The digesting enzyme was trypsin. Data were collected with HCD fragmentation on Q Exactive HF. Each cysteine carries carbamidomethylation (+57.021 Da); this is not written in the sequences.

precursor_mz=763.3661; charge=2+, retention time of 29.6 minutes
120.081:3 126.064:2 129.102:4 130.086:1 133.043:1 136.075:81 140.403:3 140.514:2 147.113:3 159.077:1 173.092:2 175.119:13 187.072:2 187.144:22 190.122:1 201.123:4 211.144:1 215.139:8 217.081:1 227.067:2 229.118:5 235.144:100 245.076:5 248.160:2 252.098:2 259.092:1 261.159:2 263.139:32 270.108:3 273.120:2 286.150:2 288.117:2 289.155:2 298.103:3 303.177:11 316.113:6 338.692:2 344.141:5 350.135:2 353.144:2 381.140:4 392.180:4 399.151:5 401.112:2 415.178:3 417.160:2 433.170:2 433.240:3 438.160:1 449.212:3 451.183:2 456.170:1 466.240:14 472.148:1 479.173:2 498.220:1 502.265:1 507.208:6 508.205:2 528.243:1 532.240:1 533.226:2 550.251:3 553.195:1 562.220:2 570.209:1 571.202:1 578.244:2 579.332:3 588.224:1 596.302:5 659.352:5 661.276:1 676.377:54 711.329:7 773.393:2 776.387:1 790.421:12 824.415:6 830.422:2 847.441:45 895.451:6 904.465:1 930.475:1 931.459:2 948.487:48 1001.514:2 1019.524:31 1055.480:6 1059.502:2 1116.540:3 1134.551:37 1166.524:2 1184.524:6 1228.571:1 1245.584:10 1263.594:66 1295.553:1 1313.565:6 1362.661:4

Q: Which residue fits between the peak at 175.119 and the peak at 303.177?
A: The gap equals 128.058 and corresponds to glutamine (Q), which has a residue mass of 128.059.

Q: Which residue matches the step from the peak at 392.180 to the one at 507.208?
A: That is a gap of 115.028, so it matches aspartate (D) (residue mass 115.027).

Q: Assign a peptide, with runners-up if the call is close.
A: YVEDATGNPLYQR [very high, 99%]

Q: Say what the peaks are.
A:
y_1 175.119
y_2 303.177
y_3 466.240
y_5 676.377
y_6 790.421
y_7 847.441
y_8 948.487
y_9 1019.524
y_10 1134.551
y_11 1263.594
y_12 1362.661
b_2 263.139
b_3 392.180
b_4 507.208
b_5 578.244
y_2-NH3 286.150
y_3-NH3 449.212
y_5-NH3 659.352
y_6-NH3 773.393
y_7-NH3 830.422
y_8-H2O 930.475
y_8-NH3 931.459
y_9-H2O 1001.514
y_10-H2O 1116.540
y_11-H2O 1245.584
b_6-H2O 661.276
a_2 235.144
a_5 550.251
internal-TG 159.077
internal-AT 173.092
internal-DA 187.072
internal-VE-CO 201.123
internal-PL 211.144
internal-ED-CO 217.081
internal-ED-H2O 227.067
internal-VE 229.118
internal-ED 245.076
internal-DAT-H2O 270.108
internal-TGN 273.120
internal-DAT 288.117
internal-EDA-H2O 298.103
internal-EDA 316.113
internal-EDAT 417.160
internal-PLYQ 502.265
Y immonium 136.075

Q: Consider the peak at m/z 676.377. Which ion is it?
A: The m/z 676.377 peak is y_5, meaning the last 5 residues (PLYQR), charge 1+.

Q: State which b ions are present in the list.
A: b2, b3, b4 and b5.

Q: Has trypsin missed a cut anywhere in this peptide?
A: Zero.